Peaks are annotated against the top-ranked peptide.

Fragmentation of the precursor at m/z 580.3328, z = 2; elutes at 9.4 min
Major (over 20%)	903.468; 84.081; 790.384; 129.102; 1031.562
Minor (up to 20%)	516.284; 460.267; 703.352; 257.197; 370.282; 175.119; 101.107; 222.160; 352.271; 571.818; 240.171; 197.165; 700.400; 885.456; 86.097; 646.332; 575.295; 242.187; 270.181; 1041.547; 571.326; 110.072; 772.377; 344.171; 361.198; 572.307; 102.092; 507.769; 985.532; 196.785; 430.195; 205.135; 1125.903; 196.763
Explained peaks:
y1 +R: 175.12
y2 +W: 361.20
y3 +V: 460.27
y4 +D: 575.30
y5 +A: 646.33
y6 +G: 703.35
y7 +S: 790.38
y8 +L: 903.47
y9 +K: 1031.56
y9++: 516.28
b2 +KK: 257.20
b3 +L: 370.28
b7: 700.40
y2-NH3: 344.17
y7-H2O: 772.38
y8-H2O: 885.46
y9-NH3++: 507.77
b2-NH3: 240.17
b3-H2O: 352.27
a1: 101.11
prec-H2O++: 571.33
prec-NH3++: 571.82
internal-KL: 242.19
immonium K-NH3: 84.08
immonium L/I: 86.10
Shortlist:
1. KKLSGADVWR (99%)
Modified residues: none | Elemental formula: C52H86N16O14 | Monoisotopic mass: 1158.6509 Da | Matched intensity: 84% | Backbone bonds with an ion: 9 of 9 | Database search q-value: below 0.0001 | Organism: Sordaria macrospora | Observed mass: 1158.651 Da

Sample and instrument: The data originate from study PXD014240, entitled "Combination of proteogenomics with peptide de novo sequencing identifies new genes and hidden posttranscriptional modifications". Taxonomy: Sordaria macrospora. Enzyme used for proteolysis: trypsin.